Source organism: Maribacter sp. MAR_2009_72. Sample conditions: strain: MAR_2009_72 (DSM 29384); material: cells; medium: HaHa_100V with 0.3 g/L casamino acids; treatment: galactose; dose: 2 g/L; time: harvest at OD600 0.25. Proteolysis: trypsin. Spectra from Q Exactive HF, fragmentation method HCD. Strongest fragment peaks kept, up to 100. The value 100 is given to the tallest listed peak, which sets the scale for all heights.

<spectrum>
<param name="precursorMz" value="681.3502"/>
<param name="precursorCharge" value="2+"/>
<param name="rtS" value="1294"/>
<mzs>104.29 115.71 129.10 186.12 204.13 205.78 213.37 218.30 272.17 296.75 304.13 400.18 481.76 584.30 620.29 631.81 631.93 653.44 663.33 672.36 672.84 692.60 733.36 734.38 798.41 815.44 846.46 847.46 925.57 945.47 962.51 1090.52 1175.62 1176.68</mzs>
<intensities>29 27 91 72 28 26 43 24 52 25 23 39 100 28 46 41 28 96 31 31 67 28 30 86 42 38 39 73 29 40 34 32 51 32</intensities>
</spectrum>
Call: VGNEFGATTGRPR (confidence 90%)
PTMs: none | Calculated mass: 1360.6848 Da | Error: +0.8 ppm | Backbone bonds with an ion: 4 of 12 | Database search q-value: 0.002 | Order not shown by the fragments: G2-E4, G6-R11, P12-R13
Peak annotations: 129.10 a(2); 272.17 y(2); 400.18 b(4); 481.76 y(9)^2; 631.81 y(12)^2; 798.41 y(8)-NH3; 815.44 y(8); 945.47 y(9)-NH3; 962.51 y(9); 1090.52 b(11)